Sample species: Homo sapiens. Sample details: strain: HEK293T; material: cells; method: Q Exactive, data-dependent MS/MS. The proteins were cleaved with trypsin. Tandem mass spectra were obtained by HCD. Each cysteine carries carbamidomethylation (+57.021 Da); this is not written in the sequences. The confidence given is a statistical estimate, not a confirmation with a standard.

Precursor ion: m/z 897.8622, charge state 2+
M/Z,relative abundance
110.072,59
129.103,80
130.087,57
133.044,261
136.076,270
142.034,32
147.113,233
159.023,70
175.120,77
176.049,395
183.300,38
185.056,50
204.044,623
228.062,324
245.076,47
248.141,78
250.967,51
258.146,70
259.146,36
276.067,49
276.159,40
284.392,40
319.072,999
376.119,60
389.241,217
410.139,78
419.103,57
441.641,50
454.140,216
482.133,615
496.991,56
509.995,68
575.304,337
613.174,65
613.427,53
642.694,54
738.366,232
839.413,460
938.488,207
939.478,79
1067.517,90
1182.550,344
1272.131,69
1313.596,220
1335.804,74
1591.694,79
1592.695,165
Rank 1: (carb)-CDYMDEVTYGELEK [high, 99%]
Chemical formula: C75H111N17O30S2
Mass error: -1.4 ppm
Matched intensity: 79%
Backbone bonds with an ion: 12 of 13
Labelled peaks: 129.103 [y1-H2O] | 130.087 [y1-NH3] | 133.044 [C(cam) immonium] | 136.076 [Y immonium] | 147.113 [y1] | 176.049 [a1] | 204.044 [b1] | 245.076 [int. DE] | 258.146 [y2-H2O] | 276.159 [y2] | 319.072 [b2] | 376.119 [int. MDE] | 389.241 [y3] | 410.139 [int. DYM] | 454.140 [a3] | 482.133 [b3] | 575.304 [y5] | 613.174 [b4] | 738.366 [y6] | 839.413 [y7] | 938.488 [y8] | 1067.517 [y9] | 1182.550 [y10] | 1313.596 [y11] | 1591.694 [y13]